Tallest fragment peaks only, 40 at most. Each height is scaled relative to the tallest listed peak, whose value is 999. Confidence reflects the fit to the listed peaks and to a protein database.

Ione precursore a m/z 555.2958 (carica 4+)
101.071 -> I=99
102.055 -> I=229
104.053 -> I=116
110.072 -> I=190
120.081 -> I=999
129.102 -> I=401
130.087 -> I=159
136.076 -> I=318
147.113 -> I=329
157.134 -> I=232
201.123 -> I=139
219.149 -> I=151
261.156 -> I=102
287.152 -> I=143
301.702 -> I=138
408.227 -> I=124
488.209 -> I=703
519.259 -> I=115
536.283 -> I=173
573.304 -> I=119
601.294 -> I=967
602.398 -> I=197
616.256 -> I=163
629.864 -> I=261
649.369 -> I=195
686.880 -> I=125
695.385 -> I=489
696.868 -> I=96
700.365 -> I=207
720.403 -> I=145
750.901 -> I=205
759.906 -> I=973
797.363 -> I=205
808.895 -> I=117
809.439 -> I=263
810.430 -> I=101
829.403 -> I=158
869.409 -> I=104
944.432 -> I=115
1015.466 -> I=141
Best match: SRDEIVEMIRQSGDSVRLK
Chance of being right: 0.90
Lower-ranked matches: n/a
Calculated mass: 2217.1536 Da; Mass error: +0.2 ppm; Share of listed intensity explained: 59%; Cleavages seen: 7 of 18; Organism: Homo sapiens; Residues whose order the peaks leave open: S1-E4, I9-D14, S15-L18
Labelled peaks: 759.906 y_13^2; 601.294 b_5; 488.209 b_4; 695.385 y_12^2; 129.102 y_1-H2O; 147.113 y_1; 809.439 y_14^2; 629.864 y_11^2; 102.055 immonium E; 700.365 b_6; 750.901 y_13-H2O^2; 602.398 y_5; 130.087 y_1-NH3; 829.403 b_7; 301.702 y_5^2; 808.895 b_14^2; 104.053 immonium M; 101.071 immonium Q

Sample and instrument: The sample originates from Homo sapiens. Recorded for this sample: method: Q Exactive, LC-MS/MS. Enzymatic digestion was performed using trypsin. Note that fragmentation was by HCD.